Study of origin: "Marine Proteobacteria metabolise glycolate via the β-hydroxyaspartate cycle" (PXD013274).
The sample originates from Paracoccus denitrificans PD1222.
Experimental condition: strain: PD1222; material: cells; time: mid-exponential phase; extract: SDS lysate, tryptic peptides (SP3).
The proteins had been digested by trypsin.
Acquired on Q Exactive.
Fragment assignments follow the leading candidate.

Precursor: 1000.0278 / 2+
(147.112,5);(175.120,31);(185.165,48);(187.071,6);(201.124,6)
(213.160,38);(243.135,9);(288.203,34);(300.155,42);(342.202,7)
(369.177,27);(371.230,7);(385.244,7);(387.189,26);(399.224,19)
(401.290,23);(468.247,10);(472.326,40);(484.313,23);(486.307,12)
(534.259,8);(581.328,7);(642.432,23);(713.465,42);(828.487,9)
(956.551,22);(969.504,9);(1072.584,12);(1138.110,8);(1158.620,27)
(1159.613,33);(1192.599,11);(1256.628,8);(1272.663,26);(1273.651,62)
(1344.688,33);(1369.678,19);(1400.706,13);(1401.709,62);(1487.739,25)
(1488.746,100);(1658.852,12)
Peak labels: 175.120 y1; 288.203 y2; 401.290 y3; 472.326 y4; 642.432 y6; 713.465 y7; 828.487 y8; 956.551 y9; 1158.620 y11; 1272.663 y12; 1400.706 y14; 1487.739 y15; 213.160 b2; 342.202 b3; 399.224 b4; 581.328 b6-18; 185.165 a2; 371.230 a4; 187.071 int(EG); 201.124 int(LS); 243.135 int(LE); 300.155 int(LEG); 387.189 int(EGLS); 1159.613 y11+i
Peptide call: VLEGLSGANSDQDAGIAIIR
ID confidence: very strong
Modifications: none
Calculated monoisotopic mass: 1998.0382 Da
Precursor error: +1.4 ppm
Backbone bonds with an ion: 15 of 19
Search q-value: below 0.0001
Protein's organism: Paracoccus denitrificans
Observed mass: 1998.041 Da